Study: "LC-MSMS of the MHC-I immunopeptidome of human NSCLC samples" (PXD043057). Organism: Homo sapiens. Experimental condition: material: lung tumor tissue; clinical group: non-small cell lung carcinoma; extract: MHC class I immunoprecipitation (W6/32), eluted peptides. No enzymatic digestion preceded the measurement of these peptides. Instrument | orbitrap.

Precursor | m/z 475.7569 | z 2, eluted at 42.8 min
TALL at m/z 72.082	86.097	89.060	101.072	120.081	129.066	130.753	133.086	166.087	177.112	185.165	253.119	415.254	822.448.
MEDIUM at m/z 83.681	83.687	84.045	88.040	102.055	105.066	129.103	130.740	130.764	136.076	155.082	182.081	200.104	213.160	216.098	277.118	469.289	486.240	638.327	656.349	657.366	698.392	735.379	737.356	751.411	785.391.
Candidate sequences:
1) GAAIRQTSF 99%
Modifications: none
Calculated monoisotopic mass: 949.4981 Da
Error: +1.2 ppm
Cleavages seen: 6 of 8
Organism: Homo sapiens
Neutral mass: 949.499 Da
Order not shown by the fragments: G1-A2, Q6-T7
Fragment ions:
y1	166.09
F immonium	120.08
L/I immonium	86.10
a2	101.07
b2	129.07
y2	253.12
y7	822.45
y5	638.33
b3	200.10
Q-NH3 immonium	84.05
b7	698.39
y6	751.41
b5	469.29